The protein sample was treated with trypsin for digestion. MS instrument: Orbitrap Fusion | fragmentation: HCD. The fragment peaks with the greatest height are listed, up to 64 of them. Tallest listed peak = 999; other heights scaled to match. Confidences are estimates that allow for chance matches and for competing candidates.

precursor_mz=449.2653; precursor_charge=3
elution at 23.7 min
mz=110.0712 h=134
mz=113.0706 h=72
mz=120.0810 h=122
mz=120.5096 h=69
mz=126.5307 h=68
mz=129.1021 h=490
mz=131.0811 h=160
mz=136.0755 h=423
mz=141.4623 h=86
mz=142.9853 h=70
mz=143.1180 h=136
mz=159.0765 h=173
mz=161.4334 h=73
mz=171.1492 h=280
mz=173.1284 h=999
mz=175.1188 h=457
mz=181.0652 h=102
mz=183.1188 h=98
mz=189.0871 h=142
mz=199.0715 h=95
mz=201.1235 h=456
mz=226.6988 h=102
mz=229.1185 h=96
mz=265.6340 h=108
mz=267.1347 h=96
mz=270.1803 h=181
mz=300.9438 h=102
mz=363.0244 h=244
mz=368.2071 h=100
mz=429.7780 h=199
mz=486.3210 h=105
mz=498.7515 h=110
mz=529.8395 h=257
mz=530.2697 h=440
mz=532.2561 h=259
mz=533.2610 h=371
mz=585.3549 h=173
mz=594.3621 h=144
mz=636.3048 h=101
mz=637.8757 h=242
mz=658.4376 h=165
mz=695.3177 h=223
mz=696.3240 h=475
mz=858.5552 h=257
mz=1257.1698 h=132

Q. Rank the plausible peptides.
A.
1. ASESISLKNLKR: 99%

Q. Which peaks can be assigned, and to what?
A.
- 175.1188: y1
- 529.8395: y9(2+)
- 858.5552: y7
- 637.8757: y11(2+)
- 429.7780: y7(2+)
- 159.0765: b2
- 585.3549: y10-18(2+)
- 658.4376: y5
- 131.0811: a2
- 594.3621: y10(2+)
- 486.3210: y8(2+)

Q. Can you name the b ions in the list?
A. b2.

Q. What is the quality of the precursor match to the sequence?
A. The error is +1.2 ppm, given a calculated m/z of 449.2648.